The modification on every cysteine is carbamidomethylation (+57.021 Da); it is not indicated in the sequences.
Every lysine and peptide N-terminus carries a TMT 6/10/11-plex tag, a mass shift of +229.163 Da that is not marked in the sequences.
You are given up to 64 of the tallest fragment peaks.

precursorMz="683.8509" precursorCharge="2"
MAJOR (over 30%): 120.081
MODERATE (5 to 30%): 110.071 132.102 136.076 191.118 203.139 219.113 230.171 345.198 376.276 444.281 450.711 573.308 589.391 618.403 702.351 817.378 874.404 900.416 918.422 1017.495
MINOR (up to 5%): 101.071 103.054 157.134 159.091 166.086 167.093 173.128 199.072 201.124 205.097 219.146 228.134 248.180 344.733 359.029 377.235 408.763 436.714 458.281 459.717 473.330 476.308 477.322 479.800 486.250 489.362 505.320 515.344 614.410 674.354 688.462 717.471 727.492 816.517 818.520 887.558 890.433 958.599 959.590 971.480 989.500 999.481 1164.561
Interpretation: DLDEDTVFAL [0.99]
Theoretical neutral mass: 1365.6867 Da
Backbone bonds with an ion: 9 of 9
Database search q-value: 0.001
Peptide ends: one end was not made by the enzyme
Interpreted peaks: y(1) 132.102; y(2) 203.139; b(1) 345.198; b(2) 458.281; b(3) 573.308; b(4) 702.351; b(5) 817.378; b(6) 918.422; b(7) 1017.495; b(8) 1164.561; b(6)-H2O 900.416; b(7)-H2O 999.481; a(4) 674.354; a(6) 890.433; a(7) 989.500; int TV-CO 173.128; int FA-CO 191.118; int TV 201.124; int FA 219.113; immonium F 120.081; whole tag 230.171

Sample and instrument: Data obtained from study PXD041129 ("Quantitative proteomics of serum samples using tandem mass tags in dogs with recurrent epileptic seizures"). The origin of the sample is Canis lupus. Conditions of this sample: material: serum. The enzyme used for digestion was trypsin. Instrument | Q Exactive.